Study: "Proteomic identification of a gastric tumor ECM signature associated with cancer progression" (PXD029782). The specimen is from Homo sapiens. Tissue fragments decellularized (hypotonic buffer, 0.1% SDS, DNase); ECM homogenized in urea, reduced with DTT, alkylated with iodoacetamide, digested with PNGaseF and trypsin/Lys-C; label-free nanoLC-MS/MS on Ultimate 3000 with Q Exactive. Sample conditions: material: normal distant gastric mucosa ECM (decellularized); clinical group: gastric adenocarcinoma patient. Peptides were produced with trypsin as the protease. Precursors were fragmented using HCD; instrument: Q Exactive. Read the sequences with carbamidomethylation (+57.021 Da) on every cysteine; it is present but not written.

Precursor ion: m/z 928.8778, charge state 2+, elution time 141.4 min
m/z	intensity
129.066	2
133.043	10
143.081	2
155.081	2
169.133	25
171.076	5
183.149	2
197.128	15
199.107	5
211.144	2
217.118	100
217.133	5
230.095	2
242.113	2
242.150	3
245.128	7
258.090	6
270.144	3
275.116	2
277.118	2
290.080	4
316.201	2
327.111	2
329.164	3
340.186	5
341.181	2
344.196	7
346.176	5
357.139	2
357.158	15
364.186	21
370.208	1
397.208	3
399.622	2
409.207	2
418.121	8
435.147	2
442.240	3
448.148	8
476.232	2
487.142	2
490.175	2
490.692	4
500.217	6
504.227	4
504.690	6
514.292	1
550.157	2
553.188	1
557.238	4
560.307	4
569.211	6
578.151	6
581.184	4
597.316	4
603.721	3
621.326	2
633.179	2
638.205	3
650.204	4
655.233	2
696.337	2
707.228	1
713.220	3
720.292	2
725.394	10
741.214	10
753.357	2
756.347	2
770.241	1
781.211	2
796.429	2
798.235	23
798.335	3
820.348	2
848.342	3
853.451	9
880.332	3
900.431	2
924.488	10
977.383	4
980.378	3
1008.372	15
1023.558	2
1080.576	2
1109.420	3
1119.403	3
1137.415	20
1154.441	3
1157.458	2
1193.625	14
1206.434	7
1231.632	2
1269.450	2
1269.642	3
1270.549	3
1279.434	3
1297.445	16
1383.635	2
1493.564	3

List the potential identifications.
CPCCYGPLECPVFPT
Estimated confidence: very strong, 99%

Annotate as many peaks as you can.
133.043 -> a1 | 155.081 -> internal GP | 169.133 -> internal PV-28 | 183.149 -> internal PL-28 | 197.128 -> internal PV | 199.107 -> y2-18 | 211.144 -> internal PL | 217.118 -> y2 | 217.133 -> internal FP-28 | 230.095 -> a2 | 245.128 -> internal FP | 258.090 -> b2 | 290.080 -> internal EC | 340.186 -> internal PLE | 344.196 -> internal PVF | 346.176 -> y3-18 | 357.158 -> internal CPV | 364.186 -> y3 | 397.208 -> internal GPLE | 418.121 -> b3 | 500.217 -> internal PLEC | 504.227 -> internal CPVF | 550.157 -> a4 | 560.307 -> y5 | 578.151 -> b4 | 581.184 -> internal PCCY | 638.205 -> internal PCCYG | 696.337 -> internal PLECPV | 713.220 -> a5 | 741.214 -> b5 | 770.241 -> a6 | 798.235 -> b6 | 980.378 -> a8 | 1008.372 -> b8 | 1109.420 -> a9 | 1119.403 -> b9-18 | 1137.415 -> b9 | 1269.450 -> a10 | 1279.434 -> b10-18 | 1297.445 -> b10 | 1493.564 -> b12

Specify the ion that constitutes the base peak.
That's y2 at m/z 217.118, in other words the last 2 residues (PT), charge 1+.

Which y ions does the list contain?
y2, y3 and y5.

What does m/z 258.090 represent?
m/z: 258.090 | Ion: b2 | Description: the first 2 residues (CP), charge 1+

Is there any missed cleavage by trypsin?
Count: 0.